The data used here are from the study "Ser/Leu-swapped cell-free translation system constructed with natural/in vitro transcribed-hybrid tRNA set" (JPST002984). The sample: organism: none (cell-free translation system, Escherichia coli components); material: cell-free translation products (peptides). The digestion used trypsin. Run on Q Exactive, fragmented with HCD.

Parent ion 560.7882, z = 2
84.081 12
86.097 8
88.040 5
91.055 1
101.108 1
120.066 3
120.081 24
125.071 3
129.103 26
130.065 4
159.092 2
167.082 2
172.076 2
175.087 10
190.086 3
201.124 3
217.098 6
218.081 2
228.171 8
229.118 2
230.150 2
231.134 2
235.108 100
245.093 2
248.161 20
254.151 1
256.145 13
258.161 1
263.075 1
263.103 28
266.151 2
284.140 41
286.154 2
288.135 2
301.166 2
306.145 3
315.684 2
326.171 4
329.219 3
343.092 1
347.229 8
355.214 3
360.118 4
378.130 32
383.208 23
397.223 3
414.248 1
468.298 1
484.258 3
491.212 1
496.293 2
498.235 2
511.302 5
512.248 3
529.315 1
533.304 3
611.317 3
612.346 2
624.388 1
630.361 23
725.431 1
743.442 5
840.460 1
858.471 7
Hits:
#1 DFDLPWVKT - firm
PTMs: none
Chemical formula: C54H77N11O15
Theoretical neutral mass: 1119.5601 Da
Mass error: +1.6 ppm
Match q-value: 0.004
Neutral mass: 1119.562 Da
Order taken from the database: D1-F2
Assigned peaks: 84.081 -> imm K-17, 86.097 -> imm L/I, 88.040 -> a1, 101.108 -> imm K, 120.066 -> y1, 120.081 -> imm F, 159.092 -> imm W, 201.124 -> internal-DL-28, 228.171 -> internal-VK, 229.118 -> internal-DL, 230.150 -> y2-18, 231.134 -> y2-17, 235.108 -> a2, 245.093 -> b2-18, 248.161 -> y2, 256.145 -> internal-PW-28, 258.161 -> internal-WV-28, 263.103 -> b2, 284.140 -> internal-PW, 286.154 -> internal-WV, 315.684 -> y5(2+), 326.171 -> internal-DLP, 329.219 -> y3-18, 347.229 -> y3, 360.118 -> b3-18, 378.130 -> b3, 383.208 -> internal-PWV, 397.223 -> internal-LPW, 414.248 -> internal-WVK, 491.212 -> b4, 496.293 -> internal-LPWV, 511.302 -> internal-PWVK, 512.248 -> internal-DLPW, 533.304 -> y4, 612.346 -> y5-18, 630.361 -> y5, 725.431 -> y6-18, 743.442 -> y6, 840.460 -> y7-18, 858.471 -> y7